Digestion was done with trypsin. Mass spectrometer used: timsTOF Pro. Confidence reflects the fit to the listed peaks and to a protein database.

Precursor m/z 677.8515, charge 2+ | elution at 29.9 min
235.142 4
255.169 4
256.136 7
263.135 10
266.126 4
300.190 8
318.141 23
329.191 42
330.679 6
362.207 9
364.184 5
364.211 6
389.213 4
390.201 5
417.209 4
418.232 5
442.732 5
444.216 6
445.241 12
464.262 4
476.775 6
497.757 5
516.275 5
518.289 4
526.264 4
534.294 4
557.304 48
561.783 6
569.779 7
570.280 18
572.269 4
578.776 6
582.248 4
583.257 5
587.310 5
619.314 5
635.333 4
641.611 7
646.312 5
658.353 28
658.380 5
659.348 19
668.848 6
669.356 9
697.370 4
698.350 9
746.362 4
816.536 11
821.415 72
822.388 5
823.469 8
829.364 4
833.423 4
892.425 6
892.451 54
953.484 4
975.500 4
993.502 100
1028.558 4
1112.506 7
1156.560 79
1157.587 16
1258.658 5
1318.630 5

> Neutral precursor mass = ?
1353.688 Da; that is (m/z − 1.00728) times 2.

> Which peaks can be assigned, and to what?
329.191  y3
444.216  y4
557.304  y5
658.353  y6
821.415  y7
892.451  y8
993.502  y9
1156.560  y10
578.776  y10++
362.207  b3
534.294  b5
975.500  y9-H2O
569.779  y10-H2O++
570.280  y10-NH3++
619.314  y11-H2O++
445.241  b4-H2O
516.275  b5-H2O
668.848  prec-H2O++
364.184  int. VYT
669.356  prec-H2O++ iso1

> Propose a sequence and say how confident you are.
VVYTAYTLDGPR
Reliability: 99%
Other candidates: none found

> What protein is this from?
Carboxypeptidase S1 (CCNA_03531, A0A0H3CDB9), residues 89 to 100.